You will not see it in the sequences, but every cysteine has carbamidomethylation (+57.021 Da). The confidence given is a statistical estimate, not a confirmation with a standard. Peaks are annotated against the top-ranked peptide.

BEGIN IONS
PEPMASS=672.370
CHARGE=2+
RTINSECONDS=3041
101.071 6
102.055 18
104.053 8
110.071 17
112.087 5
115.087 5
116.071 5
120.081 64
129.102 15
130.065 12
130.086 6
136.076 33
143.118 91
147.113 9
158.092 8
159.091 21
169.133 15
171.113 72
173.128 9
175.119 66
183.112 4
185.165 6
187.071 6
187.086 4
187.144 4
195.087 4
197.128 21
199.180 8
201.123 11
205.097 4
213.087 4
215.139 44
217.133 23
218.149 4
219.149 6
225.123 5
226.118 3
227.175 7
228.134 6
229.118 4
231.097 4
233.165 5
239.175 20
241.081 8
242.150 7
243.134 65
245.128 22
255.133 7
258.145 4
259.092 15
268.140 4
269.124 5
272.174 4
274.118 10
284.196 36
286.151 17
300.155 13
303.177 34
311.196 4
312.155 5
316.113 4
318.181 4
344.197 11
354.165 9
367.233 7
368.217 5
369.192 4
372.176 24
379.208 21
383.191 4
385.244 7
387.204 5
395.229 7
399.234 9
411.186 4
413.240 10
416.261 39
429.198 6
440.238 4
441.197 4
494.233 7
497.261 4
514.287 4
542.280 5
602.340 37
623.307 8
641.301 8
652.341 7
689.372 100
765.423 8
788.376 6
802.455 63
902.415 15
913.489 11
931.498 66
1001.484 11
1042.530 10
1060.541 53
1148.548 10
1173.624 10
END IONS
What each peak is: 689.37: y5 | 143.12: a2 | 171.11: b2 | 931.50: y7 | 175.12: y1 | 243.13: internal LE | 802.46: y6 | 1060.54: y8 | 215.14: internal LE-CO | 416.26: y3 | 602.34: y4 | 284.20: b3 | 303.18: y2 | 372.18: internal LEE | 159.09: W immonium | 102.06: E immonium | 286.15: y2-NH3 | 259.09: internal EE | 201.12: internal LS | 913.49: y7-H2O | 1173.62: y9 | 274.12: internal SW | 1042.53: y8-H2O | 413.24: b4 | 354.17: internal LEE-H2O | 399.23: y3-NH3 | 173.13: internal LS-CO | 199.18: internal LL-CO | 158.09: y1-NH3 | 241.08: internal EE-H2O | 385.24: a4 | 395.23: b4-H2O | 242.15: internal LQ | 227.18: internal LL | 101.07: Q immonium | 225.12: internal LE-H2O | 542.28: b5 | 387.20: internal LSW | 112.09: R-NH3 immonium | 514.29: a5 | 369.19: internal LSW-H2O | 183.11: internal LS-H2O | 231.10: internal EE-CO
Best match: GLLEELSWLQR, probability 99%
PTMs: none; Molecular formula: C61H98N16O18; Calculated mass: 1342.7245 Da; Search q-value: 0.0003; Order taken from the database: G1-L2

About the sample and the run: Cleavage enzyme: trypsin. For these measurements the instrument was Q Exactive and fragmentation was done by HCD.